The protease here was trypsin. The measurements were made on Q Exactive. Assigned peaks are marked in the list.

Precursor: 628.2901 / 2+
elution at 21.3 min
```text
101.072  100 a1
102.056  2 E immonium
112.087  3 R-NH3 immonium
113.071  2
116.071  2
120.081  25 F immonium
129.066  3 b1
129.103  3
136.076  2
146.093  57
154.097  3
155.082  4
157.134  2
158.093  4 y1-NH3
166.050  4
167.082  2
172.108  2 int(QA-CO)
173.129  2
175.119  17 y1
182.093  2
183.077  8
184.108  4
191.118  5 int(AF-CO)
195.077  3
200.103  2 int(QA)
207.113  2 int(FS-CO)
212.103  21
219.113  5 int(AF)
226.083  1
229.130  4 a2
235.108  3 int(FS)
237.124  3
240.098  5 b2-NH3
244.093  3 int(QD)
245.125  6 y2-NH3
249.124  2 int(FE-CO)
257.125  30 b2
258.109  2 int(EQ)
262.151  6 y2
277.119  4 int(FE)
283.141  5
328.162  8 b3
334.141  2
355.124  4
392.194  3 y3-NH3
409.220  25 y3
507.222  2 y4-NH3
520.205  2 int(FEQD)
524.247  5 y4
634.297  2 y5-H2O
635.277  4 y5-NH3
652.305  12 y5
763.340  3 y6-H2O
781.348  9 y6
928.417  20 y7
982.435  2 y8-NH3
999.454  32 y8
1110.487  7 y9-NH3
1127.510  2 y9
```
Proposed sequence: (cam)-AQAFEQDFSR
Match confidence: 0.90
Molecular formula: C54H78N16O19
Theoretical neutral mass: 1254.5629 Da
Error: +2.2 ppm
Share of listed intensity explained: 73%
Cleavages seen: 9 of 9
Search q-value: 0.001
Precursor neutral mass: 1254.566 Da
Stretches of unproven order: none